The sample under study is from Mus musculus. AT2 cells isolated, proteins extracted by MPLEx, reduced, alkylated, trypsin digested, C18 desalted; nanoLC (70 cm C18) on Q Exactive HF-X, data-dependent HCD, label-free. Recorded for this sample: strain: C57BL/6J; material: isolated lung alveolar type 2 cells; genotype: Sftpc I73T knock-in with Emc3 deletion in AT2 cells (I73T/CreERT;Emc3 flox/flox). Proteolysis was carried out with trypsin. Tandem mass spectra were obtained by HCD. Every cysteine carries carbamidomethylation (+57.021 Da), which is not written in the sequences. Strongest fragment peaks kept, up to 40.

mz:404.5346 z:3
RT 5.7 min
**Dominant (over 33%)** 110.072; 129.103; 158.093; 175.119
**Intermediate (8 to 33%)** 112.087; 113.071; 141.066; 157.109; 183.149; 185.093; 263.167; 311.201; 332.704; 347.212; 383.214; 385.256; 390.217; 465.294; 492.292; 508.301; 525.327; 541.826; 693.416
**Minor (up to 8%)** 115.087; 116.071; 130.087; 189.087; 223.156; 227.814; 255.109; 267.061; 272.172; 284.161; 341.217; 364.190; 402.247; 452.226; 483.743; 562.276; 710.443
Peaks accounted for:
ion	m/z
imm. R-NH3	112.087
y1-H2O	157.109
a2	158.093
y1	175.119
y4^2+	263.167
y5-NH3^2+	332.704
y5^2+	341.217
y6-NH3^2+	390.217
y4-NH3	508.301
y4	525.327
Best match: NADDDRPPRR
Posterior probability: 0.90
Other possibilities: none in contention
Modifications: none | Molecular formula: C47H78N20O18 | Explained intensity: 32% | Source protein: Eukaryotic translation initiation factor 3 subunit A (Eif3a, P23116) | Protein positions: 991-1000 | Organism: Mus musculus | Observed mass: 1210.582 Da